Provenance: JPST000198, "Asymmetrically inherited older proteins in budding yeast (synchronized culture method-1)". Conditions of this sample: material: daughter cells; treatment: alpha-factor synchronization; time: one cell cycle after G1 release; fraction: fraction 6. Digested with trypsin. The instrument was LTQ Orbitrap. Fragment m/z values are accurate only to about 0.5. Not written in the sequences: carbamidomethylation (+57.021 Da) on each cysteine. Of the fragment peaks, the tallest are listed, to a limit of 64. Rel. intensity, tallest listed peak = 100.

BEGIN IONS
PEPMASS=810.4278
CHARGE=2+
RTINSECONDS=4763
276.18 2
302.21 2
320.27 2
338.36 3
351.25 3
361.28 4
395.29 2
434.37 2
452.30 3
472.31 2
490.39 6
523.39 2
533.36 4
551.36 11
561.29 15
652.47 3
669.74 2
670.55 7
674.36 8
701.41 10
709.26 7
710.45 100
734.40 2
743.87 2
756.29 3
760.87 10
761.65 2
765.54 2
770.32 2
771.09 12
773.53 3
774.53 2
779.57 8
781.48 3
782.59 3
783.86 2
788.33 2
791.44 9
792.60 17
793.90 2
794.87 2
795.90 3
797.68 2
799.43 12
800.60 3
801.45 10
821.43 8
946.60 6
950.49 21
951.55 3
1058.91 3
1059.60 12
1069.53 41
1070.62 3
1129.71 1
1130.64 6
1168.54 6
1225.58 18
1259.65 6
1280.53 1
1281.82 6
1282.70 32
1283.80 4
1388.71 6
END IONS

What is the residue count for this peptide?
15 residues.

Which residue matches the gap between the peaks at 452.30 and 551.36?
Peak-to-peak difference 99.06; matches valine (V), residue mass 99.07.

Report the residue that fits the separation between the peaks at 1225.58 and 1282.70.
The gap comes to 57.12. The residue that fits is glycine (G), residue mass 57.02.

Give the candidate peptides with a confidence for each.
VTHGGVLEFIAEEGR(+6), probability 99%

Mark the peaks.
b3	338.36
b5	452.30
a6	523.39
b6-H2O	533.36
b6	551.36
y13-H2O++	701.41
y13++	710.45
y14++	760.87
precursor-H2O++	801.45
y9	1069.53
y9 13C	1070.62
y10	1168.54
y11	1225.58
y12	1282.70
y12 13C	1283.80